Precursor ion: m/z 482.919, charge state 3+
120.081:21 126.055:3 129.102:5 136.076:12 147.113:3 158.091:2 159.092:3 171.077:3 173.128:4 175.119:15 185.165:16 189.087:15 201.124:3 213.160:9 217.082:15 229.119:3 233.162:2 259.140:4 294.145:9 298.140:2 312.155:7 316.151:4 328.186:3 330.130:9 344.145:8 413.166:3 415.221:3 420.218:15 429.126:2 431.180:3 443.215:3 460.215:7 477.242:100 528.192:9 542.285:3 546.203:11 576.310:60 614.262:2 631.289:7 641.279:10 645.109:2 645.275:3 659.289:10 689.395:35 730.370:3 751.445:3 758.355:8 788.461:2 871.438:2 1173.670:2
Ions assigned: 175.119 is y1, 420.218 is y4, 477.242 is y5, 576.310 is y6, 689.395 is y7, 788.461 is y8, 217.082 is b2, 316.151 is b3, 431.180 is b4, 546.203 is b5, 659.289 is b6, 758.355 is b7, 871.438 is b8, 158.091 is y1-NH3, 259.140 is y2-NH3, 460.215 is y5-NH3, 298.140 is b3-H2O, 413.166 is b4-H2O, 528.192 is b5-H2O, 641.279 is b6-H2O, 189.087 is a2, 631.289 is a6, 185.165 is int(IV-CO), 201.124 is int(EV-CO), 213.160 is int(IV), 229.119 is int(EV), 328.186 is int(DIV), 330.130 is int(VDD), 344.145 is int(EVD), 443.215 is int(VDDI)
Candidates, best first:
  SEVDDIVLVGGSTR 99%
Calculated mass: 1445.7362 Da
Cleavages seen: 10 of 13
Precursor neutral mass: 1445.735 Da
Residues the ladder does not order: S1-E2, G11-T13

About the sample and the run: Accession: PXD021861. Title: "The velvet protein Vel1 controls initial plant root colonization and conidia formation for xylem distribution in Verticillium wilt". Sample source (organism): Verticillium dahliae JR2. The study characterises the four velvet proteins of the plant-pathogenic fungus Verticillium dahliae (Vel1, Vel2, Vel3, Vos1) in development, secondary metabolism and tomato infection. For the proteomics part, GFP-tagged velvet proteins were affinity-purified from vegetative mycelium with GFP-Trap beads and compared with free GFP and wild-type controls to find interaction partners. Sample details: strain: JR2; material: mycelium; medium: potato dextrose medium; time: 72 h growth; extract: GFP-Trap affinity pull-down. Digestion protease: trypsin. What were the spectra measured on? Q Exactive HF. Fragment peaks have been charge-reduced to 1+ wherever their charge could be determined.